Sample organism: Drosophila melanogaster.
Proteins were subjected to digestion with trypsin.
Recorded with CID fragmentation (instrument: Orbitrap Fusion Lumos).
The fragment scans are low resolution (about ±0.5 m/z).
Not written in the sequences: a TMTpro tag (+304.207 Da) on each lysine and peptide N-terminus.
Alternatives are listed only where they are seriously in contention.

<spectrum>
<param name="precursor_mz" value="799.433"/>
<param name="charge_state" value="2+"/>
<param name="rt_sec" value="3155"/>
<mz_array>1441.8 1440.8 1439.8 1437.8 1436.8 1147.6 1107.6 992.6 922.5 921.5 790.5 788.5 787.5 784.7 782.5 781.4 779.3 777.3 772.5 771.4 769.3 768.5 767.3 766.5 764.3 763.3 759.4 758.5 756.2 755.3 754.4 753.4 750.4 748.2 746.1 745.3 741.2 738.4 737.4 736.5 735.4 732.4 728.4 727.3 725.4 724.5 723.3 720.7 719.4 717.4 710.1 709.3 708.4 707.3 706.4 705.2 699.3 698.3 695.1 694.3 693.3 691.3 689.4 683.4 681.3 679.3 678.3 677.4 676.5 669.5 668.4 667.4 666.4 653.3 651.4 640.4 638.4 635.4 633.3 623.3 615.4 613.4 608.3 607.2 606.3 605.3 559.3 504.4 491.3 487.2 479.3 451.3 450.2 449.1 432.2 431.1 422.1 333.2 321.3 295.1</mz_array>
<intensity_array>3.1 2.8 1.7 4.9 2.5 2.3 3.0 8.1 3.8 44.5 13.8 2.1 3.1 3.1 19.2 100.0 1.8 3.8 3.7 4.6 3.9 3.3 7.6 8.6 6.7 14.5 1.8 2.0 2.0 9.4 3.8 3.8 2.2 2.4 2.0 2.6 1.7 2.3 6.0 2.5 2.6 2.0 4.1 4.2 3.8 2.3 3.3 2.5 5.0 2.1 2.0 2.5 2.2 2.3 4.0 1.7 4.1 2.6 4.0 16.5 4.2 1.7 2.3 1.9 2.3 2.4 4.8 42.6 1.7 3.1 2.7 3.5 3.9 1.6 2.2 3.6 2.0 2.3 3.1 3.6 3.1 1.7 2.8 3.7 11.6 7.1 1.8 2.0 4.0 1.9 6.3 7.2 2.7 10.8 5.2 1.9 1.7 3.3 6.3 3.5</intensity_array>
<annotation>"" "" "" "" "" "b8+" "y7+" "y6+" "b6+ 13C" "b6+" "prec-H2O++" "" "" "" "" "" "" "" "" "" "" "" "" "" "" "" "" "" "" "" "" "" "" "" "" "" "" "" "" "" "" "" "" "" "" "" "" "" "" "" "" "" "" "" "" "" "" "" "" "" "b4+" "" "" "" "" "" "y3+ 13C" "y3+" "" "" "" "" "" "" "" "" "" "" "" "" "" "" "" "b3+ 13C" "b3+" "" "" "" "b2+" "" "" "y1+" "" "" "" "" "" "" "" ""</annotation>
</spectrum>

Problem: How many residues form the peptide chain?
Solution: Peptide length = 9 residues.

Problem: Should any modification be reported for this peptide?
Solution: No modification to report.

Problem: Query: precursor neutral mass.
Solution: That works out to 1596.851 Da: (m/z − 1.00728) × 2.

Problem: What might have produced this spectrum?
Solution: ADDSIDPEK
Estimated probability: 90%

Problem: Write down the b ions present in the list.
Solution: b2, b3, b4, b6 and b8.

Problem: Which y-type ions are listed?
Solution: y1, y3, y6 and y7.

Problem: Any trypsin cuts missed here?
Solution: The peptide contains none.

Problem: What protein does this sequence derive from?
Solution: LD36501p (CC4, Q9VX35), residues 223 to 231; it is shared, with other genes numbering 1.